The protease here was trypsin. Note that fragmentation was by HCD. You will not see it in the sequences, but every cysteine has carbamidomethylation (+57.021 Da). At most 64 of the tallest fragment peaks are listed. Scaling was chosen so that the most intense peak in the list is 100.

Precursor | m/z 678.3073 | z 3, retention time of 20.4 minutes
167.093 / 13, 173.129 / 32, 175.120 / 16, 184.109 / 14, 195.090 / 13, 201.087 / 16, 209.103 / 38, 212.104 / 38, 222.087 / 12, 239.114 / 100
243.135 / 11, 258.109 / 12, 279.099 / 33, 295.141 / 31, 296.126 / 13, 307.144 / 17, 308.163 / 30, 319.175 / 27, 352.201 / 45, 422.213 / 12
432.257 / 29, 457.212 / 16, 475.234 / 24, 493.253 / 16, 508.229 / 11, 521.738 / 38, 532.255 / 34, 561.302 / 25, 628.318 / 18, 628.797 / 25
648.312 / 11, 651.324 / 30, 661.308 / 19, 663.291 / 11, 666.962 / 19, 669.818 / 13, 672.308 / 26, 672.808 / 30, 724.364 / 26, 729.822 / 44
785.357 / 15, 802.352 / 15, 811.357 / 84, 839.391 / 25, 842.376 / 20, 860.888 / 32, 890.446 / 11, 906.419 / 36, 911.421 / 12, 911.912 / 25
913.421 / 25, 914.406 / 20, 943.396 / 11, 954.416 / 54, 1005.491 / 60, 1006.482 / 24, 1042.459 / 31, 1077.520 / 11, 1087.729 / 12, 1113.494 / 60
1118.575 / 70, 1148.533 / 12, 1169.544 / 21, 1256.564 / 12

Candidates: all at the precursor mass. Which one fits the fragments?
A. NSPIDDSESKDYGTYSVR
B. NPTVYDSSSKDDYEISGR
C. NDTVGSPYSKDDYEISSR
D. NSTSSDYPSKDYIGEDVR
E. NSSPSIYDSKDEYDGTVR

B; NPTVYDSSSKDDYEISGR.

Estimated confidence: very high
What each peak is: 811.357 (y14²⁺) | 954.416 (y8) | 729.822 (y13²⁺) | 212.104 (b2) | 860.888 (y15²⁺) | 295.141 (b3-H2O) | 672.808 (y12²⁺ iso1) | 432.257 (y4) | 319.175 (y3) | 724.364 (y6) | 672.308 (y12²⁺) | 561.302 (y5) | 839.391 (y7) | 628.797 (y11²⁺) | 1169.544 (y10) | 175.120 (y1) | 802.352 (y14-H2O²⁺) | 184.109 (a2) | 296.126 (b3-NH3) | 911.421 (y16²⁺) | 1256.564 (y11)
Another precursor seems to contribute: THIVCTLGPACK (2+, m/z 678.84): 239.114 (b2) | 307.144 (y2) | 352.201 (b3) | 475.234 (y4) | 532.255 (y5) | 906.419 (y8) | 1005.491 (y9) | 1118.575 (y10)